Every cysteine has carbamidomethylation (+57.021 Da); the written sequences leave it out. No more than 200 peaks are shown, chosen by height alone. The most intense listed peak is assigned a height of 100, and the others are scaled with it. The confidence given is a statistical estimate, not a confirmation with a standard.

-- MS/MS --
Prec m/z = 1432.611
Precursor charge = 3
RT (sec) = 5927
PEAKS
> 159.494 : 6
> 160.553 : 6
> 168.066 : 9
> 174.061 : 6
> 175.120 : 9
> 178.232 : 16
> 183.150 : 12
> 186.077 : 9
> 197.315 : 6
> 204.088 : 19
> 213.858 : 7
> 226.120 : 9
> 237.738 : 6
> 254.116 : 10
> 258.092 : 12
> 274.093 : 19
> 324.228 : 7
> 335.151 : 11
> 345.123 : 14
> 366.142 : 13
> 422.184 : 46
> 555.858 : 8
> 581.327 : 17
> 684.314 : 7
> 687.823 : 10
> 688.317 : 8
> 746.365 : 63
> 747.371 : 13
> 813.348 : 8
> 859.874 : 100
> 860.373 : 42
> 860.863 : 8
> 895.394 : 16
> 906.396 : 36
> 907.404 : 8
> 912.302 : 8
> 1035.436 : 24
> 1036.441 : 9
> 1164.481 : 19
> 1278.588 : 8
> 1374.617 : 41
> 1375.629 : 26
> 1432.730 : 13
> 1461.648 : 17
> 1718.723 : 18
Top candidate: LIPLLEQPVT[+79.9663]EDDS[+79.9663]EEEFFDAPCSPLEECPQVSCR [0.90]
Formula: C177H273N43O71P2S3
Monoisotopic mass: 4294.7711 Da
Explained intensity: 69%
Bond coverage: 12 of 34
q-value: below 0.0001
Protein match: Intermembrane lipid transfer protein VPS13A (Vps13a, Q5H8C4)
Organism: Mus musculus
Measured neutral mass: 4294.811 Da
Identified fragments: 175.120 = y1 | 226.120 = int(QP) | 258.092 = int(PC) | 324.228 = b3 | 335.151 = y2 | 345.123 = int(PCS) | 422.184 = y3 | 746.365 = y6 | 747.371 = y6 isotope | 859.874 = y14++ | 860.373 = y14++ isotope | 895.394 = y15++ | 906.396 = y7 | 907.404 = y7 isotope | 1035.436 = y8 | 1036.441 = y8 isotope | 1164.481 = y9 | 1374.617 = y11 | 1375.629 = y11 isotope | 1461.648 = y12 | 1718.723 = y14

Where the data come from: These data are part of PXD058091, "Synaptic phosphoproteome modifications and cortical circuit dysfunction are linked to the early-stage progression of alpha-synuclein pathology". Sample species: Mus musculus. Experimental condition: strain: C57; material: sensorimotor cortex homogenate; treatment: alpha-synuclein preformed fibrils; time: 3 months post-injection; extract: phosphopeptide enrichment (PolyMAC). Peptides were produced with trypsin as the protease. Instrument and fragmentation method: Orbitrap Fusion Lumos, HCD.